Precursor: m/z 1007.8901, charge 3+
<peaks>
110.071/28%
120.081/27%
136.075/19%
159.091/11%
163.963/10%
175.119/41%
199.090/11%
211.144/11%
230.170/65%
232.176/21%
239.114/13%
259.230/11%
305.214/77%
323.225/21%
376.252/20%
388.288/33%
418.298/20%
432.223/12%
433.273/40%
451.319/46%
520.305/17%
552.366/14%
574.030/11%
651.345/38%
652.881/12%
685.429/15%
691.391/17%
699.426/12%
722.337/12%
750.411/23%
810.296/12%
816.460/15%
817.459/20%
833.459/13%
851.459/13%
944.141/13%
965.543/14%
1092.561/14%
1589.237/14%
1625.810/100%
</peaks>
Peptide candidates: {"[TMTpro]-QSMVTLK[TMTpro]PSTTFFELQESIAR": 0.90}
Mods: a TMTpro tag on the N-terminus and a TMTpro tag on K7 | Molecular formula: C123[13C]14H223N29[15N]4O40S | Precursor mass error: -0.6 ppm | Share of listed intensity explained: 46% | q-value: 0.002 | Source protein: Deubiquitinating protein VCPIP1 (Vcpip1, Q8CDG3) | Location: 785-805 | Species: Mus musculus | Neutral mass: 3020.648 Da
Assignments:
120.081  imm(F)
175.119  y1
305.214  tag ion
433.273  b1
520.305  b2
651.345  b3
750.411  b4
816.460  y7
833.459  b5-H2O
851.459  b5
965.543  b12++
1092.561  y9
1625.810  y14

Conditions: Biological source: Mus musculus. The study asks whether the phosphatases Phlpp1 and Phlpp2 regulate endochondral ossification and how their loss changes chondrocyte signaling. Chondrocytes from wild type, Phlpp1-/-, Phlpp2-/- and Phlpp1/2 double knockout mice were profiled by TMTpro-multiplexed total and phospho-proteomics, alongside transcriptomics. Sample details: material: chondrocytes; extract: total protein (unenriched); fraction: 05. The digesting enzyme was trypsin. MS instrument: Orbitrap Fusion Lumos.